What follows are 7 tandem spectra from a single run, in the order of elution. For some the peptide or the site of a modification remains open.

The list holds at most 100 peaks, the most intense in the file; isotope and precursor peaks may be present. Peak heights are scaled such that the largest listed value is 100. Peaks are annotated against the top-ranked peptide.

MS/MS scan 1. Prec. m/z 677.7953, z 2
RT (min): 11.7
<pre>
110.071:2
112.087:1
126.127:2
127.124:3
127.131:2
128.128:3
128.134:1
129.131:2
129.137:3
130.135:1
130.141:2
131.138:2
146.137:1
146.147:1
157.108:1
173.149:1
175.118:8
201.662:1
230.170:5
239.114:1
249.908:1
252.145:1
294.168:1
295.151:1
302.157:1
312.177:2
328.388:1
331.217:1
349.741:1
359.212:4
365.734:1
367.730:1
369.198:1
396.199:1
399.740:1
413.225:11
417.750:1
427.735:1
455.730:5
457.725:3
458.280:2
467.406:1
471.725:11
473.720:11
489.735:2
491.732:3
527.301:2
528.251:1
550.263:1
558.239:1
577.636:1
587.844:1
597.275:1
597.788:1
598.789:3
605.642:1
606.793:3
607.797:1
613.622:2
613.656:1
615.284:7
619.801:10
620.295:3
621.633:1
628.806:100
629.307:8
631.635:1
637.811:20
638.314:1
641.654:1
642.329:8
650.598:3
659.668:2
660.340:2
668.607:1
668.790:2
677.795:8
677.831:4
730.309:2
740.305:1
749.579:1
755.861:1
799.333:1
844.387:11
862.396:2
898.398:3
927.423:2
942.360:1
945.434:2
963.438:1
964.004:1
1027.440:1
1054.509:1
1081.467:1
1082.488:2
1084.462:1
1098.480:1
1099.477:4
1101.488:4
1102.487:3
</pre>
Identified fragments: 175.12 -> y1 +R, 312.18 -> y2 +H, 413.23 -> y3 +T, 528.25 -> y4 +D, 615.28 -> y5 +S, 730.31 -> y6 +D, 359.21 -> b1 +[TMT6plex]-E, 458.28 -> b2 +V, 740.31 -> b4 +S[Phospho]D, 942.36 -> b6 +SD, 157.11 -> y1-H2O, 294.17 -> y2-H2O, 295.15 -> y2-NH3, 396.20 -> y3-NH3, 799.33 -> y7-H3PO4, 898.40 -> y8-H3PO4, 527.30 -> b3-H3PO4, 642.33 -> b4-H3PO4, 844.39 -> b6-H3PO4, 945.43 -> b7-H3PO4, 1082.49 -> b8-H3PO4, 331.22 -> a1, 628.81 -> precursor-H3PO4²⁺, 668.79 -> precursor-H2O²⁺, 677.80 -> precursor²⁺, 239.11 -> internal TH, 110.07 -> immonium H, 112.09 -> immonium R-NH3, 230.17 -> intact tag, 126.13 -> tag reporter, 127.12 -> tag reporter, 127.13 -> tag reporter, 128.13 -> tag reporter, 128.13 -> tag reporter, 129.13 -> tag reporter, 129.14 -> tag reporter, 130.14 -> tag reporter, 130.14 -> tag reporter, 131.14 -> tag reporter, 629.31 -> precursor-H3PO4²⁺ isotope
Match: [TMT6plex]-EVS[Phospho]DSDTHR
ID confidence: high

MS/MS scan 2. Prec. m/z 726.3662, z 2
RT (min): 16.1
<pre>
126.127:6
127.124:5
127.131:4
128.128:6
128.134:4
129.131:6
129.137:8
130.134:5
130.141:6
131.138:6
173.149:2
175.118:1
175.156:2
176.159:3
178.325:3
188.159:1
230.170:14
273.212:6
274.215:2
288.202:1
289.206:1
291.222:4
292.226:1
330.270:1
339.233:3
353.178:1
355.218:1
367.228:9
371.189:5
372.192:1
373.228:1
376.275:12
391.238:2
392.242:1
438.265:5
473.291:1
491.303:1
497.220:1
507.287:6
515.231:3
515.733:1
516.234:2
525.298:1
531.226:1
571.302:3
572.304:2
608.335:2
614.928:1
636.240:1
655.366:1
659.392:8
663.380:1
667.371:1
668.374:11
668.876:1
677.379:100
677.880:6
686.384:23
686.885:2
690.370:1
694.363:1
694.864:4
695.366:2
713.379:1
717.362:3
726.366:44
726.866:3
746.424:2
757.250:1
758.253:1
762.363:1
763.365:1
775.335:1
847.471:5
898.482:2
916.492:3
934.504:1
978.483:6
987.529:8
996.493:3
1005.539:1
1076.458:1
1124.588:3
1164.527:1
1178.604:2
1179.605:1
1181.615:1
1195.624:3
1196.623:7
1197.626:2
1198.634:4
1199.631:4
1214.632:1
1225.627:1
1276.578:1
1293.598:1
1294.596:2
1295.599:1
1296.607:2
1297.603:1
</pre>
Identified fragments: 376.28 -> y1 +K[TMT6plex], 491.30 -> y2 +D, 659.39 -> y4 +PA, 746.42 -> y5 +S, 847.47 -> y6 +T, 367.23 -> b1 +[TMT6plex]-H, 438.27 -> b2 +A, 1076.46 -> b8, 473.29 -> y2-H2O, 916.49 -> y7-H3PO4, 987.53 -> y8-H3PO4, 507.29 -> b3-H3PO4, 608.34 -> b4-H3PO4, 775.34 -> b5-H2O, 978.48 -> b8-H3PO4, 339.23 -> a1, 677.38 -> precursor-H3PO4²⁺, 717.36 -> precursor-H2O²⁺, 726.37 -> precursor²⁺, 230.17 -> intact tag, 126.13 -> tag reporter, 127.12 -> tag reporter, 127.13 -> tag reporter, 128.13 -> tag reporter, 128.13 -> tag reporter, 129.13 -> tag reporter, 129.14 -> tag reporter, 130.13 -> tag reporter, 130.14 -> tag reporter, 131.14 -> tag reporter, 677.88 -> precursor-H3PO4²⁺ isotope, 726.87 -> precursor²⁺ isotope
Match: [TMT6plex]-HAS[Phospho]TSPADK[TMT6plex]
ID confidence: high

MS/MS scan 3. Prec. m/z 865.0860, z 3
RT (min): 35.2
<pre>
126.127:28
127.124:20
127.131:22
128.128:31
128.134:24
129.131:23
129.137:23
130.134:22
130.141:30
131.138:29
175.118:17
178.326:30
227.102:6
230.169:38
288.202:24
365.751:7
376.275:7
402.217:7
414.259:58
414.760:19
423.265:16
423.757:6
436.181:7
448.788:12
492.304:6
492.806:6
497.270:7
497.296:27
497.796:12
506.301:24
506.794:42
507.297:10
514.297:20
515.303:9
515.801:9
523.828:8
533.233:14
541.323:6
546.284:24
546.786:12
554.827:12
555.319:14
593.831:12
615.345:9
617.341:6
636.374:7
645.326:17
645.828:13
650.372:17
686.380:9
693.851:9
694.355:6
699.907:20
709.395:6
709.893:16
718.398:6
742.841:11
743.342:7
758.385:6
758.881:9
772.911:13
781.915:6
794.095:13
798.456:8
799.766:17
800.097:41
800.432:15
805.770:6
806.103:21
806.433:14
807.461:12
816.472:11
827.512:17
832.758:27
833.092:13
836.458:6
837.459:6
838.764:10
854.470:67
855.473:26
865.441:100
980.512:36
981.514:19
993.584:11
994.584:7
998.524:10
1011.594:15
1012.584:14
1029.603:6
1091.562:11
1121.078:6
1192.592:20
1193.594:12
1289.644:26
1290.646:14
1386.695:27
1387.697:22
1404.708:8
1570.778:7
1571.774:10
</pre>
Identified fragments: 175.12 -> y1 +R, 288.20 -> y2 +I, 514.30 -> y4 +PE, 615.35 -> y5 +T, 686.38 -> y6 +A, 854.47 -> y8 +PA, 742.84 -> y14²⁺, 758.39 -> b10²⁺, 497.27 -> y4-NH3, 836.46 -> y8-H2O, 980.51 -> y10-H3PO4, 1192.59 -> y12-H3PO4, 1289.64 -> y13-H3PO4, 645.33 -> y13-H3PO4²⁺, 1386.70 -> y14-H3PO4, 693.85 -> y14-H3PO4²⁺, 1570.78 -> y16-H3PO4, 827.51 -> b4-H3PO4, 414.26 -> b4-H3PO4²⁺, 1011.59 -> b6-H3PO4, 1091.56 -> b6-H2O, 506.30 -> b6-H3PO4²⁺, 546.28 -> b6-H2O²⁺, 554.83 -> b7-H3PO4²⁺, 709.40 -> b10-H3PO4²⁺, 227.10 -> internal PE, 230.17 -> intact tag, 126.13 -> tag reporter, 127.12 -> tag reporter, 127.13 -> tag reporter, 128.13 -> tag reporter, 128.13 -> tag reporter, 129.13 -> tag reporter, 129.14 -> tag reporter, 130.13 -> tag reporter, 130.14 -> tag reporter, 131.14 -> tag reporter, 414.76 -> b4-H3PO4²⁺ isotope, 515.30 -> y4 isotope, 546.79 -> b6-H2O²⁺ isotope, 645.83 -> y13-H3PO4²⁺ isotope, 694.36 -> y14-H3PO4²⁺ isotope, 743.34 -> y14²⁺ isotope, 758.88 -> b10²⁺ isotope, 837.46 -> y8-H2O isotope, 855.47 -> y8 isotope, 981.51 -> y10-H3PO4 isotope, 1193.59 -> y12-H3PO4 isotope, 1290.65 -> y13-H3PO4 isotope, 1387.70 -> y14-H3PO4 isotope, 1571.77 -> y16-H3PO4 isotope
Match: [TMT6plex]-GNK[TMT6plex]S[Phospho]PSPPPDGS[Phospho]PAATPEIR
ID confidence: high

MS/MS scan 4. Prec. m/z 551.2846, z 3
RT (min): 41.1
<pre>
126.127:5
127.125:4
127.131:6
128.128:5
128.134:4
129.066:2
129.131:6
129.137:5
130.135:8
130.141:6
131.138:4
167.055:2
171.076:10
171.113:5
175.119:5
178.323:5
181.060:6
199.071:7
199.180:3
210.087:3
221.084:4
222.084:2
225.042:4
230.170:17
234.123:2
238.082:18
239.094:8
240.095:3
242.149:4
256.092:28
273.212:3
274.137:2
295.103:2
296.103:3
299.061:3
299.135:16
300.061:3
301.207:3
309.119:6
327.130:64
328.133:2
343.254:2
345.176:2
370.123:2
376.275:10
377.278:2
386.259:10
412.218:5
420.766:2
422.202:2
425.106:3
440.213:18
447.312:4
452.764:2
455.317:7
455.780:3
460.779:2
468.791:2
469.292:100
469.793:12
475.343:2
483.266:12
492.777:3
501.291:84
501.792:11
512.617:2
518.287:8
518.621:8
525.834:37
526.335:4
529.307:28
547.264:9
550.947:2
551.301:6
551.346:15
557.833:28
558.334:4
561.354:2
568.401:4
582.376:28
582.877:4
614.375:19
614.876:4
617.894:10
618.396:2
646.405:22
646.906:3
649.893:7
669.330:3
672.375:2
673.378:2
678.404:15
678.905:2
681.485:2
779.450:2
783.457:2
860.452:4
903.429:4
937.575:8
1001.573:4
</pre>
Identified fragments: 175.12 -> y1 +R, 547.26 -> y4 +PQM[Oxidation], 274.14 -> y4²⁺, 452.76 -> y5²⁺ +K[TMT6plex], 1001.57 -> y6 +P, 501.29 -> y6²⁺, 557.83 -> y7²⁺ +L, 614.38 -> y8²⁺ +L, 649.89 -> y9²⁺ +A, 678.40 -> y10²⁺ +G, 425.11 -> b4, 483.27 -> y4-CH4SO, 420.77 -> y5-CH4SO²⁺, 937.58 -> y6-CH4SO, 469.29 -> y6-CH4SO²⁺, 492.78 -> y6-NH3²⁺, 525.83 -> y7-CH4SO²⁺, 582.38 -> y8-CH4SO²⁺, 617.89 -> y9-CH4SO²⁺, 646.41 -> y10-CH4SO²⁺, 199.07 -> b2-H3PO4, 256.09 -> b3-H3PO4, 327.13 -> b4-H3PO4, 440.21 -> b5-H3PO4, 242.15 -> internal GAL, 568.40 -> internal LPK[TMT6plex], 681.49 -> internal LLPK[TMT6plex], 230.17 -> intact tag, 126.13 -> tag reporter, 127.13 -> tag reporter, 127.13 -> tag reporter, 128.13 -> tag reporter, 128.13 -> tag reporter, 129.13 -> tag reporter, 129.14 -> tag reporter, 130.14 -> tag reporter, 130.14 -> tag reporter, 131.14 -> tag reporter, 328.13 -> b4-H3PO4 isotope, 469.79 -> y6-CH4SO²⁺ isotope, 501.79 -> y6²⁺ isotope, 526.34 -> y7-CH4SO²⁺ isotope, 558.33 -> y7²⁺ isotope, 582.88 -> y8-CH4SO²⁺ isotope, 614.88 -> y8²⁺ isotope, 618.40 -> y9-CH4SO²⁺ isotope, 646.91 -> y10-CH4SO²⁺ isotope, 678.91 -> y10²⁺ isotope
Match: [Acetyl]-S[Phospho]SGALLPK[TMT6plex]PQM[Oxidation]R
ID confidence: medium
Alternative assignments: [Acetyl]-SS[Phospho]GALLPK[TMT6plex]PQM[Oxidation]R (very low)
Too few site-determining ions to place the modification firmly.

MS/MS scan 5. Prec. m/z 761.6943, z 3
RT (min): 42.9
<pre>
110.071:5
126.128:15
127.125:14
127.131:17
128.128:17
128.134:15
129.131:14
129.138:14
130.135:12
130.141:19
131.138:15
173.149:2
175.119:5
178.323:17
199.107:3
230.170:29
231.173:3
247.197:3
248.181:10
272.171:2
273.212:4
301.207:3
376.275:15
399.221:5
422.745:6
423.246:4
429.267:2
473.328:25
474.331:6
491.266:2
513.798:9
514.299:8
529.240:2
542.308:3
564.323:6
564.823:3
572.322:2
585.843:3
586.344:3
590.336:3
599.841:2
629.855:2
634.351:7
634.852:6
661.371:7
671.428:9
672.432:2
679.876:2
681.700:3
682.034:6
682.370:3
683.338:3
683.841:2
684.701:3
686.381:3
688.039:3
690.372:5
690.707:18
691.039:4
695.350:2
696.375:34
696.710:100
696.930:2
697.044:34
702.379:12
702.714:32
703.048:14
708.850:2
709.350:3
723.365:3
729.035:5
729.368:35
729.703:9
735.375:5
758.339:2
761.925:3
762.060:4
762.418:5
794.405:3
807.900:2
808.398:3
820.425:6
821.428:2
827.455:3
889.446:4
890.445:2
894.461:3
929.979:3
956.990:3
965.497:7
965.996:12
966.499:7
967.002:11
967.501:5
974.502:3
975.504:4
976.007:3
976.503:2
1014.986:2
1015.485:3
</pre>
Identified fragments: 376.28 -> y1 +K[TMT6plex], 473.33 -> y2 +P, 671.43 -> y4 +PT, 820.43 -> y5 +C[Methylthio], 301.21 -> b1 +[TMT6plex]-A, 429.27 -> b2 +Q, 422.75 -> b6²⁺, 889.45 -> y6-H3PO4, 827.46 -> b6-NH3, 513.80 -> b8-H3PO4²⁺, 564.32 -> b9-H3PO4²⁺, 599.84 -> b10-H3PO4²⁺, 683.34 -> b11-H3PO4²⁺, 273.21 -> a1, 729.04 -> precursor-H3PO4³⁺, 230.17 -> intact tag, 126.13 -> tag reporter, 127.13 -> tag reporter, 127.13 -> tag reporter, 128.13 -> tag reporter, 128.13 -> tag reporter, 129.13 -> tag reporter, 129.14 -> tag reporter, 130.14 -> tag reporter, 130.14 -> tag reporter, 131.14 -> tag reporter, 231.17 -> intact tag isotope, 423.25 -> b6²⁺ isotope, 474.33 -> y2 isotope, 514.30 -> b8-H3PO4²⁺ isotope, 564.82 -> b9-H3PO4²⁺ isotope, 672.43 -> y4 isotope, 683.84 -> b11-H3PO4²⁺ isotope, 821.43 -> y5 isotope, 890.45 -> y6-H3PO4 isotope
Match: [TMT6plex]-AQATSRLS[Phospho]TAS[Phospho]C[Methylthio]PTPK[TMT6plex]
ID confidence: high

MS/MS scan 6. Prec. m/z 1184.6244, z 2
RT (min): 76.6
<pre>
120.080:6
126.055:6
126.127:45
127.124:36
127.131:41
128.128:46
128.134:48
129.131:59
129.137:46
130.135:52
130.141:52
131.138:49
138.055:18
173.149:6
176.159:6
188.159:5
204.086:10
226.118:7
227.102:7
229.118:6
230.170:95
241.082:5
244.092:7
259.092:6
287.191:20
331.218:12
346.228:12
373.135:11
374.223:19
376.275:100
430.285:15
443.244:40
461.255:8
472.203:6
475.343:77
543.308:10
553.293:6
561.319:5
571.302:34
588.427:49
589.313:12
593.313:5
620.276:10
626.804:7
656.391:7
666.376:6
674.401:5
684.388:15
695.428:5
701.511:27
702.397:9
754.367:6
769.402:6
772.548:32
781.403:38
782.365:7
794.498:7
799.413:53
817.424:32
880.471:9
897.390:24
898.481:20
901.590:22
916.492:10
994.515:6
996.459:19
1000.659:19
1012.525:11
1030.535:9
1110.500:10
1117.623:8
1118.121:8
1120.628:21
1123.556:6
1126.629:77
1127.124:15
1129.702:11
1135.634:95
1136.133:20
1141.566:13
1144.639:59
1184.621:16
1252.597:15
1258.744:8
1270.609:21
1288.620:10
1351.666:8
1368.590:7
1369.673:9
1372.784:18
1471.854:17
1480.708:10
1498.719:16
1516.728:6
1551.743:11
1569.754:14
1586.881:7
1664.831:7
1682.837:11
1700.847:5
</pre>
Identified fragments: 376.28 -> y1 +K[TMT6plex], 475.34 -> y2 +V, 588.43 -> y3 +I, 701.51 -> y4 +L, 772.55 -> y5 +A, 901.59 -> y6 +E, 1000.66 -> y7 +V, 1129.70 -> y8 +E, 1258.74 -> y9 +E, 1372.78 -> y10 +N, 1471.85 -> y11 +V, 1586.88 -> y12 +D, 287.19 -> b1 +[TMT6plex]-G, 374.22 -> b2 +S, 782.37 -> b5 +S[Phospho]QL, 897.39 -> b6 +D, 996.46 -> b7 +V, 1110.50 -> b8 +N, 1368.59 -> b10 +EE, 443.24 -> b3-H3PO4, 571.30 -> b4-H3PO4, 684.39 -> b5-H3PO4, 799.41 -> b6-H3PO4, 898.48 -> b7-H3PO4, 1012.53 -> b8-H3PO4, 1141.57 -> b9-H3PO4, 1270.61 -> b10-H3PO4, 1369.67 -> b11-H3PO4, 1498.72 -> b12-H3PO4, 1569.75 -> b13-H3PO4, 1682.84 -> b14-H3PO4, 346.23 -> a2, 754.37 -> a5, 1135.63 -> precursor-H3PO4²⁺, 1184.62 -> precursor²⁺, 229.12 -> internal LD, 241.08 -> internal EE-H2O, 244.09 -> internal NE, 259.09 -> internal EE, 373.14 -> internal NEE, 472.20 -> internal VNEE, 230.17 -> intact tag, 126.13 -> tag reporter, 127.12 -> tag reporter, 127.13 -> tag reporter, 128.13 -> tag reporter, 128.13 -> tag reporter, 129.13 -> tag reporter, 129.14 -> tag reporter, 130.14 -> tag reporter, 130.14 -> tag reporter, 131.14 -> tag reporter, 1136.13 -> precursor-H3PO4²⁺ isotope
Match: [TMT6plex]-GSS[Phospho]QLDVNEEVEALIVK[TMT6plex]
ID confidence: high

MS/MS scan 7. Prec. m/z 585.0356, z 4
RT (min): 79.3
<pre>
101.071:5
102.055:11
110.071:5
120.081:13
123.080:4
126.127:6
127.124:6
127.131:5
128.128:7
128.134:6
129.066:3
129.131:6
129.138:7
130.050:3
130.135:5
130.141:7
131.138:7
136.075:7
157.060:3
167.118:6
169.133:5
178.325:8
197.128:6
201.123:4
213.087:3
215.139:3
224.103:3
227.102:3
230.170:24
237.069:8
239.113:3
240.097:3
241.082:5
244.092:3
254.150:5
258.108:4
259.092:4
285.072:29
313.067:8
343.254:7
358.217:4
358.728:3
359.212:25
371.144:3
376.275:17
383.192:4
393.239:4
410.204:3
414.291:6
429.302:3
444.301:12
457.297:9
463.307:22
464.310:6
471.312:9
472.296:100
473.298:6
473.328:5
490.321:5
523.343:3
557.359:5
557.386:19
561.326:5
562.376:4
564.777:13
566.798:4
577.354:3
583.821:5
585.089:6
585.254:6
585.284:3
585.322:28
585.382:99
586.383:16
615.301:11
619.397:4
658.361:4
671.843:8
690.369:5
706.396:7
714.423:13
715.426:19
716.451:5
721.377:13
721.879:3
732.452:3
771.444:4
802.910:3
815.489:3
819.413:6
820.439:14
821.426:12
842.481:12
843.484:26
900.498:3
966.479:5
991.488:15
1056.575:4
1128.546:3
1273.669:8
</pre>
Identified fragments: 376.28 -> y1 +K[TMT6plex], 463.31 -> y2 +S, 562.38 -> y3 +V, 619.40 -> y4 +G, 716.45 -> y5 +P, 358.73 -> y5²⁺, 343.25 -> b1 +[TMT6plex]-I, 490.32 -> b2 +F, 577.35 -> b3 +S, 706.40 -> b4 +E, 820.44 -> b5 +N, 393.24 -> y6-H3PO4²⁺, 900.50 -> y7-H3PO4, 102.06 -> immonium E, 120.08 -> immonium F, 230.17 -> intact tag, 126.13 -> tag reporter, 127.12 -> tag reporter, 127.13 -> tag reporter, 128.13 -> tag reporter, 128.13 -> tag reporter, 129.13 -> tag reporter, 129.14 -> tag reporter, 130.14 -> tag reporter, 130.14 -> tag reporter, 131.14 -> tag reporter, 464.31 -> y2 isotope
Match: [TMT6plex]-IFSENIC[Methylthio]GLSDS[Phospho]PGVSK[TMT6plex]
ID confidence: fairly high

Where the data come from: The sample was sourced from Mus musculus. Conditions of this sample: strain: C57BL/6J; material: quadriceps muscle; extract: TiO2 phosphopeptide enrichment (acetyl-lysine flow-through); sex: female; mixed groups: young, aged, aged + Corylin, pooled reference. Protein digestion was performed with trypsin. Instrument = Orbitrap Fusion Lumos.